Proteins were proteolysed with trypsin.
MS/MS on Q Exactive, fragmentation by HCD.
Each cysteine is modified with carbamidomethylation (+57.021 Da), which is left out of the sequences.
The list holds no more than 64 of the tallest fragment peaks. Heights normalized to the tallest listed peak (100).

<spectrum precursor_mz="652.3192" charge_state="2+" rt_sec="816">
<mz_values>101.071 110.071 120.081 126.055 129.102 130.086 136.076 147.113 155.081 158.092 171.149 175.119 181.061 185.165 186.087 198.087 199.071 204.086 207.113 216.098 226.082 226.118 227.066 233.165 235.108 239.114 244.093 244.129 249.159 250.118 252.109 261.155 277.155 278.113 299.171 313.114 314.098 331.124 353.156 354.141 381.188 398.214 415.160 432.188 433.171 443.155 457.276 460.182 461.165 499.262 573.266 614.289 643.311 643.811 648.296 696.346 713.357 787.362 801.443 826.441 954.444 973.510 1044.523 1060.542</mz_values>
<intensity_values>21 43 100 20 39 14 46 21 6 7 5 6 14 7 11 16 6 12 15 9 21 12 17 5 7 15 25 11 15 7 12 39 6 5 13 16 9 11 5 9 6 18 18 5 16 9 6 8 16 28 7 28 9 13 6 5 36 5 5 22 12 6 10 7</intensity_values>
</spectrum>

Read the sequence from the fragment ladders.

Neutral mass 1302.624 Da (precursor m/z 652.3192, 2+).

y series read C-terminus first; origin at water plus a proton (19.018):
y1 147.113: +128.095 = K
y2 261.155: +114.042 = N
y3 398.214: +137.059 = H
y4 499.262: +101.048 = T
y5 614.289: +115.027 = D
y6 713.357: +99.068 = V
y7 826.441: +113.084 = L/I
y8 973.510: +147.069 = F
y9 1060.542: +87.032 = S
From the last y ion up to MH+: 243.09 = maybe D + Q, or E + N, or G + W; order not shown

The b series goes from the N-terminus, and its starting value is a proton (1.007):
b2 244.093: +243.086 = maybe D + Q, or E + N, or G + W; order not shown
b3 331.124: +87.031 = S

So far the sequence reads [gap 243.086]SFLVDTHNK, with masses in place of the unread parts. Leu and Ile weigh the same, so both are written L.

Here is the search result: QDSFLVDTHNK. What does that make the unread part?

Gap 243.086 -> QD (243.086)
Peptide mass: 1302.620 Da (calculated).

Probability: 0.99
Annotation: a1 at 101.071, immonium H at 110.071, immonium F at 120.081, y1-18 at 129.102, y1-17 at 130.086, y1 at 147.113, SF-28 internal at 207.113, a2 at 216.098, b2-18 at 226.082, b2-17 at 227.066, SF internal at 235.108, TH internal at 239.114, b2 at 244.093, y2-17 at 244.129, HN internal at 252.109, y2 at 261.155, b3-18 at 313.114, b3-17 at 314.098, b3 at 331.124, THN internal at 353.156, DTH internal at 354.141, y3-17 at 381.188, y3 at 398.214, b4-18 at 460.182, b4-17 at 461.165, y4 at 499.262, b5-18 at 573.266, y5 at 614.289, p-18^2 at 643.311, p-18^2 isotope at 643.811, y6 at 713.357, b7-18 at 787.362, y7 at 826.441, y8 at 973.510, y9 at 1060.542